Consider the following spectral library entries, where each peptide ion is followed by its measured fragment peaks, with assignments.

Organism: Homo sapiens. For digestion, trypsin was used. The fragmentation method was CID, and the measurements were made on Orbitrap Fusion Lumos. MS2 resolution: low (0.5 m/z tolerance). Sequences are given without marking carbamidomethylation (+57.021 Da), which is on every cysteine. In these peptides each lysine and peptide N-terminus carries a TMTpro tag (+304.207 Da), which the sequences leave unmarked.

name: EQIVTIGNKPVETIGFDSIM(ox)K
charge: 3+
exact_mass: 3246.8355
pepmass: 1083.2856
mz_array: [451.42, 534.34, 598.34, 675.48, 734.56, 774.46, 796.49, 797.38, 798.44, 875.58, 894.69, 959.33, 970.78, 988.62, 989.71, 1009.66, 1030.53, 1045.02, 1051.06, 1052.22, 1053.45, 1056.26, 1057.24, 1061.13, 1062.21, 1063.53, 1066.39, 1068.30, 1070.40, 1099.41, 1109.78, 1110.45, 1117.66, 1118.70, 1130.65, 1131.48, 1135.56, 1154.51, 1158.65, 1168.13, 1226.09, 1237.97, 1238.70, 1288.05, 1316.70, 1326.19, 1331.79, 1399.51, 1408.00, 1510.36, 1512.05, 1512.92, 1514.73, 1515.92, 1538.45, 1543.55, 1544.73, 1546.11, 1546.87, 1547.62, 1591.95, 1593.98, 1656.89, 1657.97]
intensity_array: [4, 3, 4, 4, 3, 5, 18, 3, 5, 3, 7, 12, 7, 5, 3, 6, 6, 5, 10, 3, 10, 13, 12, 4, 100, 4, 15, 3, 3, 5, 5, 3, 8, 4, 12, 4, 2, 3, 3, 4, 13, 4, 2, 4, 3, 4, 3, 4, 4, 5, 3, 4, 3, 5, 4, 3, 9, 8, 7, 4, 3, 3, 5, 3]
assignment: ["y(1)", "a(2)", "y(2)", "b(3)", null, "b(4)", "b(9)²⁺", null, "y(4)", "b(5)", "b(11)²⁺", "b(12)²⁺", null, "b(6)", "b(6) 13C", "b(13)²⁺", null, "y(13)²⁺", null, null, null, null, null, null, null, null, "b(14)²⁺", null, null, null, null, null, "y(7)", "y(7) 13C", "y(15)²⁺", null, null, null, null, "b(16)²⁺", "b(17)²⁺", "y(17)²⁺", null, null, null, null, "y(9)", null, "y(20)²⁺", null, null, null, null, null, null, null, null, null, null, null, "b(9)", null, "y(12)", "y(12) 13C"]
Certainty: high, 99%

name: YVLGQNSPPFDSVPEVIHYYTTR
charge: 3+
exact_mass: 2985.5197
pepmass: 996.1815
mz_array: [457.32, 524.59, 526.36, 540.15, 544.22, 567.35, 625.28, 639.87, 640.51, 680.38, 681.56, 703.38, 704.38, 733.12, 753.58, 777.59, 788.28, 796.96, 832.61, 836.93, 837.76, 840.59, 841.60, 846.00, 865.45, 866.49, 872.52, 893.78, 953.47, 954.45, 955.13, 961.46, 964.53, 978.49, 979.56, 980.76, 982.11, 982.93, 987.36, 1048.47, 1052.51, 1053.45, 1066.64, 1067.64, 1080.73, 1128.46, 1142.81, 1166.41, 1209.02, 1214.50, 1224.49, 1225.15, 1278.71, 1279.70, 1280.65, 1306.07, 1328.67, 1414.34, 1522.77, 1523.98, 1708.89, 1710.05, 1826.09, 1836.97]
intensity_array: [14, 5, 8, 5, 6, 15, 6, 28, 26, 11, 4, 12, 4, 12, 11, 5, 7, 7, 6, 6, 7, 24, 6, 4, 10, 4, 8, 7, 16, 7, 5, 100, 11, 5, 15, 7, 7, 4, 4, 9, 6, 6, 72, 23, 5, 5, 8, 7, 5, 5, 11, 5, 83, 48, 7, 9, 5, 11, 7, 6, 15, 8, 4, 5]
assignment: [null, null, null, "y(4)", null, "b(2)", null, "y(10)²⁺", null, "b(3) or y(11)-H2O²⁺", null, "y(5)", "y(5) 13C", "y(12)²⁺", null, null, null, null, null, null, null, "y(22)³⁺ or y(6)", null, "b(13)-H2O²⁺", "b(5)", "b(5) 13C", null, null, "y(7)", "y(7) 13C", null, "y(16)²⁺", null, null, "b(6)", null, null, null, null, null, "y(8)", null, "b(7)", "b(7) 13C", null, null, "b(18)²⁺", null, null, null, "b(19)²⁺", null, "y(10)", "y(10) 13C", null, "b(20)²⁺", null, null, "b(11)", null, "b(13)", "b(13) 13C", null, null]
Certainty: high, 99%

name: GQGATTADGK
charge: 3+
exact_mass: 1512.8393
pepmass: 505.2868
mz_array: [230.31, 281.20, 283.18, 288.25, 317.42, 332.49, 347.87, 360.42, 389.24, 390.85, 392.58, 398.26, 401.11, 401.96, 410.75, 417.19, 425.94, 436.65, 437.41, 438.13, 439.92, 446.34, 447.05, 451.46, 469.15, 473.25, 474.07, 478.16, 481.68, 484.07, 485.58, 486.36, 487.23, 489.09, 490.47, 493.47, 494.92, 496.29, 497.03, 499.30, 500.31, 532.41, 557.39, 597.14, 605.38, 612.85, 618.54, 622.12, 623.37, 624.39, 650.50, 663.44, 676.41, 677.53, 678.74, 679.63, 680.46, 694.28, 719.35, 720.38, 780.46, 849.33, 850.55, 851.51]
intensity_array: [5, 3, 3, 4, 5, 8, 5, 5, 9, 4, 3, 5, 4, 46, 17, 6, 4, 6, 100, 12, 4, 82, 7, 16, 4, 6, 3, 3, 3, 15, 3, 5, 31, 9, 5, 88, 20, 14, 6, 81, 4, 19, 2, 2, 9, 4, 8, 2, 61, 11, 3, 4, 11, 15, 11, 13, 5, 10, 7, 2, 8, 2, 3, 3]
assignment: [null, null, null, null, null, null, null, null, "y(5)-H2O²⁺", null, null, "y(5)²⁺", null, "b(6)-H2O²⁺", "b(6)²⁺", null, null, null, "b(7)-H2O²⁺", null, null, "b(7)²⁺", null, "y(1)", null, null, null, null, null, null, null, null, null, null, null, null, "b(8)-H2O²⁺", null, null, "precursor-H2O³⁺", null, "b(9)²⁺", null, null, "y(3)-H2O", null, "b(4)", null, "y(3)", "y(3) 13C", null, null, "y(4)-H2O", "y(4)-NH3", null, null, null, "y(4)", "b(5)", "b(5) 13C", null, null, null, null]
Certainty: high, 99%

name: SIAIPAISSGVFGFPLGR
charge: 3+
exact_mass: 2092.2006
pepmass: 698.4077
mz_array: [429.38, 442.38, 443.42, 451.43, 475.38, 486.05, 529.49, 535.51, 555.02, 562.44, 563.85, 564.58, 566.42, 576.37, 589.34, 590.34, 592.57, 601.65, 646.40, 647.44, 648.17, 650.02, 651.07, 652.01, 664.45, 665.47, 673.52, 680.64, 682.26, 683.37, 684.12, 685.27, 686.67, 687.73, 688.73, 689.64, 691.16, 692.66, 724.66, 743.21, 753.27, 759.42, 793.42, 794.47, 795.41, 802.08, 816.38, 817.56, 826.76, 828.28, 857.40, 858.40, 892.44, 893.52, 931.59, 949.62, 950.58, 960.29, 963.49, 964.52, 970.58, 971.58, 1036.49, 1123.50]
intensity_array: [3, 69, 15, 5, 4, 23, 14, 4, 4, 4, 7, 3, 3, 3, 23, 9, 41, 20, 44, 21, 3, 4, 100, 4, 2, 3, 3, 3, 7, 3, 4, 3, 10, 4, 5, 57, 3, 6, 36, 4, 49, 8, 33, 15, 3, 8, 7, 5, 90, 2, 3, 3, 5, 4, 6, 7, 3, 3, 7, 4, 14, 5, 3, 4]
assignment: [null, "y(4)", "y(4) 13C", null, "y(9)²⁺", "b(7)²⁺", "b(8)²⁺", null, null, "y(11)²⁺", null, null, null, "b(3)", "y(5)", "y(5) 13C", "b(10)-H2O²⁺", "b(10)²⁺", "y(6)", "y(6) 13C", null, null, "b(11)²⁺", null, null, null, null, null, null, null, null, null, null, null, null, "b(4)", null, null, "b(12)²⁺", null, "b(13)²⁺", "y(15)²⁺", "y(7)", "y(7) 13C", null, null, null, null, "b(14)²⁺", null, null, null, "y(8)", null, null, "y(9)", "y(9) 13C", null, null, null, "b(7)", "b(7) 13C", "y(10)", "y(11)"]
Certainty: high, 99%

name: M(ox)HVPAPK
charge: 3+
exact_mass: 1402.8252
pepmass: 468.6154
mz_array: [141.21, 169.23, 274.77, 275.61, 281.26, 282.29, 295.34, 296.00, 298.71, 310.26, 330.93, 344.01, 344.92, 345.95, 358.34, 358.99, 393.34, 396.87, 408.51, 414.94, 420.49, 424.18, 428.94, 432.65, 433.34, 437.69, 440.31, 442.30, 447.48, 450.98, 452.26, 454.09, 457.40, 459.90, 462.80, 477.54, 495.38, 508.35, 547.39, 548.55, 588.56, 589.38, 590.61, 619.40, 622.32, 623.22, 624.33, 625.36, 637.32, 646.32, 655.36, 687.32, 688.38, 689.43, 715.48, 716.43, 717.41, 776.28]
intensity_array: [1, 5, 21, 1, 4, 1, 18, 1, 1, 1, 35, 1, 100, 1, 7, 74, 2, 6, 5, 1, 1, 1, 31, 13, 7, 3, 1, 18, 25, 17, 2, 3, 3, 16, 4, 2, 2, 3, 2, 35, 2, 15, 2, 1, 6, 4, 9, 5, 1, 1, 3, 3, 49, 10, 4, 61, 17, 2]
assignment: [null, null, "y(2)²⁺", null, null, null, "b(2)²⁺", null, null, null, null, null, "b(3)²⁺", null, null, "y(4)²⁺", null, null, "y(5)²⁺", null, null, null, "b(5)²⁺", null, "y(1)-H2O", null, null, null, null, null, "b(1)", null, null, null, "precursor-H2O³⁺", null, null, null, null, "y(2)", null, "b(2)", null, null, null, null, null, null, null, null, null, null, "b(3)", "b(3) 13C", null, "y(4)", "y(4) 13C", null]
Certainty: high, 99%

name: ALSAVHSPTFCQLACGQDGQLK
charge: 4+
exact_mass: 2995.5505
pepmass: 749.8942
mz_array: [346.35, 450.35, 451.41, 452.43, 461.26, 486.22, 525.59, 563.44, 564.50, 565.51, 573.39, 580.39, 581.30, 585.02, 596.93, 605.45, 638.91, 646.32, 647.41, 650.50, 658.66, 675.12, 692.72, 705.99, 711.81, 714.06, 717.24, 718.41, 723.02, 726.25, 729.05, 730.42, 732.38, 733.50, 734.54, 736.90, 738.39, 739.15, 741.50, 744.16, 769.40, 775.18, 802.32, 802.98, 806.30, 812.23, 829.25, 830.41, 838.19, 843.94, 849.18, 849.99, 859.45, 864.48, 865.50, 891.04, 894.94, 900.13, 975.12, 1003.68, 1067.65, 1088.58, 1125.32, 1153.67]
intensity_array: [1, 2, 37, 10, 2, 3, 2, 1, 20, 5, 4, 1, 2, 3, 6, 3, 1, 4, 1, 3, 4, 3, 3, 2, 1, 1, 3, 4, 1, 1, 4, 1, 5, 2, 1, 1, 3, 2, 8, 1, 3, 2, 2, 5, 5, 16, 1, 1, 1, 12, 3, 100, 17, 2, 2, 2, 33, 2, 18, 3, 7, 1, 4, 3]
assignment: [null, null, "y(1)", "y(1) 13C", null, null, null, null, "y(2)", "y(2) 13C", null, null, null, "b(9)²⁺", null, "y(8)²⁺", null, null, null, null, "b(10)²⁺", null, "y(3)", null, null, null, null, null, null, null, null, null, null, null, null, null, "b(11)²⁺", null, null, null, null, null, null, null, null, null, null, null, null, null, null, "b(13)-H2O²⁺", "b(13)²⁺", "y(5)", null, null, "b(14)²⁺", null, null, null, "b(8)", null, null, null]
Certainty: high, 99%